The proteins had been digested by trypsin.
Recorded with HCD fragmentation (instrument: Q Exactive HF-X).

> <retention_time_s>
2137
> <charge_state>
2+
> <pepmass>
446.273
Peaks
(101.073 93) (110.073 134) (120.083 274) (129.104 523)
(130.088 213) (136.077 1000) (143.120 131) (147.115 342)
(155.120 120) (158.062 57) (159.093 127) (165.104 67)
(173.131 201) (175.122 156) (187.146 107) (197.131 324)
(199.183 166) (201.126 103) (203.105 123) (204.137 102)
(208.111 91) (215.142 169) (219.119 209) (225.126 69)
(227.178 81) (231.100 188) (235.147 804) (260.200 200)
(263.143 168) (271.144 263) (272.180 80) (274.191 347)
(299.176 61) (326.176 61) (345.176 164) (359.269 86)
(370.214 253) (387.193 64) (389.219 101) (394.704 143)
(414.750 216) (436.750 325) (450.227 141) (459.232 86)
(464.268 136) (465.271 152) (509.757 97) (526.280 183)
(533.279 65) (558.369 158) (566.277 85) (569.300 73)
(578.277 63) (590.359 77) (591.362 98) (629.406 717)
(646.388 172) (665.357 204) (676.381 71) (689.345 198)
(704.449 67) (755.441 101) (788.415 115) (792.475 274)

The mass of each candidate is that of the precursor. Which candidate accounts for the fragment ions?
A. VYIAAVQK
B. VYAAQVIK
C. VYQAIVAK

Option: B; peptide: VYAAQVIK.

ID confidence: confident, 99%
Annotation:
101.07: Q immonium
129.10: y1-H2O
130.09: y1-NH3
136.08: Y immonium
147.12: y1
235.15: a2
260.20: y2
263.14: b2
271.14: int(AAQ)
299.18: int(AQV)
359.27: y3
370.21: int(AAQV)
533.28: b5
558.37: y5
629.41: y6
792.48: y7